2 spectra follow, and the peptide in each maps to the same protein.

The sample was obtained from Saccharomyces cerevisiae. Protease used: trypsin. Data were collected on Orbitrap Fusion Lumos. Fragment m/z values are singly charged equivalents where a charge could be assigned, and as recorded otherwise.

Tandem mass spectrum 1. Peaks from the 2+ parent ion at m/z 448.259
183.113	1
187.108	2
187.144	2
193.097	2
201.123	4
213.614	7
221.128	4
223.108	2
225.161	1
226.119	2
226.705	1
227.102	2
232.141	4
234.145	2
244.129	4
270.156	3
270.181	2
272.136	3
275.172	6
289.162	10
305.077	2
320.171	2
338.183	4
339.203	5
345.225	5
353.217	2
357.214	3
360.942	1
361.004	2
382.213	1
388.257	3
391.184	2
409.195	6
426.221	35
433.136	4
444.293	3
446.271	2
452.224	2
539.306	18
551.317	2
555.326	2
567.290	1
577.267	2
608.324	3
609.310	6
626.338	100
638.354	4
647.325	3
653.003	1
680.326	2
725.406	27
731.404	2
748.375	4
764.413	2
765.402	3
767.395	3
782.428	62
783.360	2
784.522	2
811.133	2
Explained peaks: y2 at 289.162, y3 at 426.221, y4 at 539.306, y4++ at 270.156, y5 at 626.338, y6 at 725.406, y7 at 782.428, b3 at 270.181, b4 at 357.214, y2-NH3 at 272.136, y3-NH3 at 409.195, y5-H2O at 608.324, y5-NH3 at 609.310, y7-H2O at 764.413, y7-NH3 at 765.402, b4-H2O at 339.203, int(SI-H2O) at 183.113, int(VS) at 187.108, int(SI) at 201.123, int(GVS-H2O) at 226.119, int(GVS) at 244.129, int(SIH-H2O) at 320.171, int(SIH) at 338.183, int(SIHN) at 452.224
Suggested sequence: LGVSIHNR [0.99]

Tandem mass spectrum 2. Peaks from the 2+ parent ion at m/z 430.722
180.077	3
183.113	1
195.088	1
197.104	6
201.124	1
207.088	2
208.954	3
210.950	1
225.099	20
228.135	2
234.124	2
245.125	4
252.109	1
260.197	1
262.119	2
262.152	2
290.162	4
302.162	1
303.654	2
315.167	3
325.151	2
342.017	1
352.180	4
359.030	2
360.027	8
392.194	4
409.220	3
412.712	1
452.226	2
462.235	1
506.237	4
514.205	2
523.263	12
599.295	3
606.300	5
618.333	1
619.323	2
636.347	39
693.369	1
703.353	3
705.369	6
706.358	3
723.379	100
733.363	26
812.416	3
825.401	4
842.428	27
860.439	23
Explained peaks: y2 at 262.152, y3 at 409.220, y4 at 523.263, y5 at 636.347, y6 at 723.379, b2 at 225.099, b4 at 452.226, b5 at 599.295, y2-NH3 at 245.125, y3-NH3 at 392.194, y4-NH3 at 506.237, y5-H2O at 618.333, y5-NH3 at 619.323, y6-H2O at 705.369, y6-NH3 at 706.358, b2-H2O at 207.088, a2 at 197.104, precursor at 860.439, int(SL-H2O) at 183.113, int(SL) at 201.124, int(LN) at 228.135, int(NF-CO) at 234.124, int(NF) at 262.119, int(SLN) at 315.167, int(SLNF) at 462.235
Suggested sequence: HSLNFSR [0.99]

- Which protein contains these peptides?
  Nucleoporin NUP82 (NUP82, P40368).

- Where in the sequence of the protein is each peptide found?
  HSLNFSR (55-61), LGVSIHNR (545-552).

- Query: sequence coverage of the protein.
  In residues: 15 of 713, or 2%.